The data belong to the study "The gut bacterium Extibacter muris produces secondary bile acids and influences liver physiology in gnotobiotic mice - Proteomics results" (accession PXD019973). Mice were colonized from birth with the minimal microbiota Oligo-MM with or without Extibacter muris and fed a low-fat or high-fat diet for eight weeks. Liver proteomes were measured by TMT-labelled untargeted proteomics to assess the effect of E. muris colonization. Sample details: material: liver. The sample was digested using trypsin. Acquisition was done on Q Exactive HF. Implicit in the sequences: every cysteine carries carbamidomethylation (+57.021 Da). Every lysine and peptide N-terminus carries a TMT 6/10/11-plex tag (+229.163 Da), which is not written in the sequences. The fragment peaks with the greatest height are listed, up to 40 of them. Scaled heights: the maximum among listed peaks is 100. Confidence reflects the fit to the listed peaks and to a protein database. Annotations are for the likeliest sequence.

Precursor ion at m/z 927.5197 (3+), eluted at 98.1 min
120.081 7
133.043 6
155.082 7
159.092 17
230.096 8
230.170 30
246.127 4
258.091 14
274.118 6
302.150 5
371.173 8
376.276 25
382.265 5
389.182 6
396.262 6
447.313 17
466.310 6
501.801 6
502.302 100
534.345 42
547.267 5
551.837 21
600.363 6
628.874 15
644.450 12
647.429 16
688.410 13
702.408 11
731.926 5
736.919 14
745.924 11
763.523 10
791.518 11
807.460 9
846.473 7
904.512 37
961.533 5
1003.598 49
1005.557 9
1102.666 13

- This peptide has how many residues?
  A total of 19 residues.

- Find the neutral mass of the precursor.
  In daltons, 2779.537, from (m/z − 1.00728) × 3.

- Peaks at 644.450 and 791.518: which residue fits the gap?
  A residue mass of 147.068, that of phenylalanine (F), matches the observed gap of 147.068.

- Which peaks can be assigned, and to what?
  m/z 376.28: y1 +K
m/z 447.31: y2 +A
m/z 534.35: y3 +S
m/z 647.43: y4 +I
m/z 807.46: y5 +C
m/z 904.51: y6 +P
m/z 1005.56: y7 +T
m/z 644.45: b2 +GK
m/z 791.52: b3 +F
m/z 396.26: b3++
m/z 1003.60: b5 +PD
m/z 502.30: b5++
m/z 1102.67: b6 +V
m/z 551.84: b6++
m/z 600.36: b7++ +P
m/z 628.87: b8++ +G
m/z 702.41: b9++ +F
m/z 745.92: b10++ +S
m/z 736.92: b10-H2O++
m/z 763.52: a3
m/z 155.08: internal PG
m/z 230.10: internal PC-CO
m/z 258.09: internal PC
m/z 274.12: internal SW
m/z 302.15: internal PGF
m/z 371.17: internal PCI
m/z 389.18: internal PGFS
m/z 120.08: F immonium
m/z 133.04: C(cam) immonium
m/z 159.09: W immonium
m/z 230.17: cleaved tag

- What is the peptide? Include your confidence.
    GKFPDVPGFSWVTPCISAK | 0.99

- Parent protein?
  Arginase-1 (Arg1, Q61176), residues 154 to 172.

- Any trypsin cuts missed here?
  1 skipped, after K2.

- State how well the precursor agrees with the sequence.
  The theoretical m/z is 927.5186, which gives an error of +1.2 ppm.